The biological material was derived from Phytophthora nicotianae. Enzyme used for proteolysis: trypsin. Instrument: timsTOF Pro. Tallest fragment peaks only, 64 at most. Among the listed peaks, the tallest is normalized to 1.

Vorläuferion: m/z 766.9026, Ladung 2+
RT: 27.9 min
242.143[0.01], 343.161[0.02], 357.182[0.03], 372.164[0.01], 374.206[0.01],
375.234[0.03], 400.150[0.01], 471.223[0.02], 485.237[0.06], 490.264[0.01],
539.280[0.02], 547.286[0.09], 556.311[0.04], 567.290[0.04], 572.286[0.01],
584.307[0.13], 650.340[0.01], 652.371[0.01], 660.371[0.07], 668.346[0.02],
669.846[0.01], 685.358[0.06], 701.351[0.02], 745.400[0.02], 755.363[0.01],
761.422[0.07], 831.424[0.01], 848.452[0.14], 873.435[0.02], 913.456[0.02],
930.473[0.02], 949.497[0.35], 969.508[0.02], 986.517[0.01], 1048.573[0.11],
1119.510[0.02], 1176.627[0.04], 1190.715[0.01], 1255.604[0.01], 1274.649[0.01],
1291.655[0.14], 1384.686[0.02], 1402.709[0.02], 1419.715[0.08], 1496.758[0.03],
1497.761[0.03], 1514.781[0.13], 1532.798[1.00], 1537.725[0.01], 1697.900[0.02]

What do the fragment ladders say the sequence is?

The neutral mass of the precursor (m/z 766.9026, 2+) is 1531.791 Da.

With water plus a proton (19.018) as the starting point, the y ladder from the C-terminus reads:
y 375.234: +356.216 = a gap, not read here
y 490.264: +115.030 = D
y 547.286: +57.022 = G
y 660.371: +113.085 = L/I
y 761.422: +101.051 = T
y 848.452: +87.030 = S
y 949.497: +101.045 = T
y 1048.573: +99.076 = V
y 1176.627: +128.054 = Q
y 1291.655: +115.028 = D
y 1419.715: +128.060 = Q
Delta mass, final y ion to intact peptide (MH+): 113.08 = L/I

b ladder from the N-terminus, baseline proton = 1.007:
b 357.182: +356.175 = a gap, not read here
b 485.237: +128.055 = Q
b 584.307: +99.070 = V
b 685.358: +101.051 = T
b 873.435: +188.077 = a gap (could be G + M, or S + T, in either order)
b 986.517: +113.082 = L/I

Partial sequence: LQDQVTSTLGD(356.216 Da). L is written for L/I.

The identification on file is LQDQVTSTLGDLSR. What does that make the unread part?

LSR weighs 356.217, for the gap of 356.216.
The peptide's calculated mass is 1531.784 Da.

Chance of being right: 99%
Labelled peaks: 375.234 y3, 490.264 y4, 547.286 y5, 660.371 y6, 761.422 y7, 848.452 y8, 949.497 y9, 1048.573 y10, 1176.627 y11, 1291.655 y12, 1419.715 y13, 357.182 b3, 485.237 b4, 584.307 b5, 685.358 b6, 873.435 b8, 986.517 b9, 831.424 y8-NH3, 701.351 y13-H2O++, 755.363 b7-NH3, 556.311 a5, 1532.798 precursor, 343.161 int. DQV, 471.223 int. QDQV